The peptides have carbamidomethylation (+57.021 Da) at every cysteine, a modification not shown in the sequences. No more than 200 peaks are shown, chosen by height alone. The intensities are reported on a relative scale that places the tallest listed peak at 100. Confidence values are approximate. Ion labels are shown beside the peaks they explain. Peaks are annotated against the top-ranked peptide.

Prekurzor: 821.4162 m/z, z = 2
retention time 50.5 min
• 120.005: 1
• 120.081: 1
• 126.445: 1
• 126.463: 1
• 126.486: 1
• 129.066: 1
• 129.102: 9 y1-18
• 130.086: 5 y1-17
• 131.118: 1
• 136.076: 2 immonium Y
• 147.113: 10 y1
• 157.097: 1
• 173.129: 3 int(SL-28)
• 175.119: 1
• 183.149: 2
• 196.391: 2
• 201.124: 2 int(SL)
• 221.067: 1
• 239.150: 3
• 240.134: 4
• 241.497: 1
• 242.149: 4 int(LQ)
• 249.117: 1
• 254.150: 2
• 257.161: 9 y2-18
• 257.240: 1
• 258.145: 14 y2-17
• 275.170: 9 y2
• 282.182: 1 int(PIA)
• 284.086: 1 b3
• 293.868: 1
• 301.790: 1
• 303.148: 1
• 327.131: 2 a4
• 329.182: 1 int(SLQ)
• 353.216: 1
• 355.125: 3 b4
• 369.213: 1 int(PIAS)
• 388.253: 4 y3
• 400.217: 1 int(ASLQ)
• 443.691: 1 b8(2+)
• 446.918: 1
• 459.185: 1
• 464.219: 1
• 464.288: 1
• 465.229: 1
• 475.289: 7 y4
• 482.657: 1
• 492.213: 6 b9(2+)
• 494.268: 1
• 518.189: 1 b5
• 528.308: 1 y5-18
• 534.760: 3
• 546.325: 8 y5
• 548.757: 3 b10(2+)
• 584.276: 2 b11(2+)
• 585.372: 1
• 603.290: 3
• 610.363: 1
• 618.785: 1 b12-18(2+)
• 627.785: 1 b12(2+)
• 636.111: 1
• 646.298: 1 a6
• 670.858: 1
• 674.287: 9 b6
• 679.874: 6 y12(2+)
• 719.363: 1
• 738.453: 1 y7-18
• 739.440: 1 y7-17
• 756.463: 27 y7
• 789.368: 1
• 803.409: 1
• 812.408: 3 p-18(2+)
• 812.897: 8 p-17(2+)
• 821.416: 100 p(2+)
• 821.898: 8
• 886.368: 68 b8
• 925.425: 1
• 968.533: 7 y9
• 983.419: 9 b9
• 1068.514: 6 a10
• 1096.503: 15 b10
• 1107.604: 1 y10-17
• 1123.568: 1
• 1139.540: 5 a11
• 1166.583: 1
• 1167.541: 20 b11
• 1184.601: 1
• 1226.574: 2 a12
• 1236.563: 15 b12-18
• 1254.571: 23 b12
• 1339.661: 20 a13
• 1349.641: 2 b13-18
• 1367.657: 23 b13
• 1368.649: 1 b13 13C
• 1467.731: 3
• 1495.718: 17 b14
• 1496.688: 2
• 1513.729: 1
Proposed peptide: [Gln->pyro-Glu]-QGDAYRPDPIASLQK - 0.99
Mods: cyclisation to pyroglutamate on the N-terminus
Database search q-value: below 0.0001
Protein: Protein phosphatase (SMACR_04268, A0A8S9A0T5)
Observed mass: 1640.818 Da

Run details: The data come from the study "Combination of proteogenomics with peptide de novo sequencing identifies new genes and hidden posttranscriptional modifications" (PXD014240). The sample was prepared from Sordaria macrospora. Conditions of this sample: strain: R19027 (wild type); genotype: wild type; genome: PRJNA391581; material: mycelium; time: 7 days; medium: BMM liquid medium; method: trypsin digestion, pH 8. Enzyme: trypsin.